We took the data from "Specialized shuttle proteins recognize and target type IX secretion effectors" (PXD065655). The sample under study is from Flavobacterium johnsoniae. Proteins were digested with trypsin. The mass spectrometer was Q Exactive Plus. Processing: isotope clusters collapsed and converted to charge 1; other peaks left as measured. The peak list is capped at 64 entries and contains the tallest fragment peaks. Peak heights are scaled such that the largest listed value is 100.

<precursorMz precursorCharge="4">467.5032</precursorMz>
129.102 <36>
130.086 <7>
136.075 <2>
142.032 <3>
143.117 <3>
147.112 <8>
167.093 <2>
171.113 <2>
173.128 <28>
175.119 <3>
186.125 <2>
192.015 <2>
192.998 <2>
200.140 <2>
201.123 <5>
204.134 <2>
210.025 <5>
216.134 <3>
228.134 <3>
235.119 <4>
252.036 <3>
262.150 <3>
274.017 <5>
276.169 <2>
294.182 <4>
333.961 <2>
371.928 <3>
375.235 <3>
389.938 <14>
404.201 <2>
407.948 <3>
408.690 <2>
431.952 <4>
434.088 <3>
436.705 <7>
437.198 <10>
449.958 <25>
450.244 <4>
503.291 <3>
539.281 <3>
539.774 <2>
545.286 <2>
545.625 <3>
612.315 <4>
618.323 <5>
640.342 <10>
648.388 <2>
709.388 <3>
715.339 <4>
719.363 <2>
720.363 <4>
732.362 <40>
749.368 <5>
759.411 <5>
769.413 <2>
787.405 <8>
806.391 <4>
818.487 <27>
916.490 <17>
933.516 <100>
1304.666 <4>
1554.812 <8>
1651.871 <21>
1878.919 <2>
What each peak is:
* 147.112 = y1 +K
* 204.134 = y2 +G
* 612.315 = y5 +VDH(+57.02)
* 749.368 = y6 +H
* 806.391 = y7 +G
* 539.281 = y10++ +GTI
* 1304.666 = y12 +NI
* 709.388 = y13++ +L
* 1554.812 = y14 +H
* 1651.871 = y15 +P
* 216.134 = b2 +SK
* 450.244 = b4 +PH
* 129.102 = y1-H2O
* 130.086 = y1-NH3
* 186.125 = y2-H2O
Proposed peptides: {"SKPHLNIGTIGHVDH(+57.02)GK": 0.20, "SKPHLNIGTIGHVD(+57.02)HGK": 0.15}
The fragments leave the site open.